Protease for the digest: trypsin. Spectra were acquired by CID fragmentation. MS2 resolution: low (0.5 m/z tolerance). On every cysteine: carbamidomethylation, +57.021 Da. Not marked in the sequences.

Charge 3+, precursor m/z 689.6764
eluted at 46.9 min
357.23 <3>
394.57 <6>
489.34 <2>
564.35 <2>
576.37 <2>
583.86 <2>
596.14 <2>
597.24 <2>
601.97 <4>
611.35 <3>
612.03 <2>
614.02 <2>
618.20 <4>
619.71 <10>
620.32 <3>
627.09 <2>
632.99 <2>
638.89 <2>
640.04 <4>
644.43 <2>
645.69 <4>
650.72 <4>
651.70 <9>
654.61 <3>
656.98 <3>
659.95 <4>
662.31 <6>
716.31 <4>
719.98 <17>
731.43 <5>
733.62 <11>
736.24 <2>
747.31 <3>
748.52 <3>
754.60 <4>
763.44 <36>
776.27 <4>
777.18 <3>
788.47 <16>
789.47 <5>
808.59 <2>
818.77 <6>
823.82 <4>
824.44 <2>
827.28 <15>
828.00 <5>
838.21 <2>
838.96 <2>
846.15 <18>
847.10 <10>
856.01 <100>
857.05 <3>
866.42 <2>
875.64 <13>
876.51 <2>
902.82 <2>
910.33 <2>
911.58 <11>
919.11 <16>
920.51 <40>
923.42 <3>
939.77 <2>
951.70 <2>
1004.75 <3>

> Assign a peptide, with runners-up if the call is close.
GGLEGQSSISM[Oxidation]TDPQFLKR
ID confidence: 99%

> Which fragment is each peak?
856.01 (y15++), 920.51 (y16++), 763.44 (y13++), 719.98 (y12++), 788.47 (y6+), 827.28 (y14++), 911.58 (y16-H2O++), 619.71 (y10++), 651.70 (y17+++), 789.47 (y6+ 13C), 716.31 (b8+), 357.23 (b4+), 576.37 (y9++)

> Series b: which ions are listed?
b4 and b8.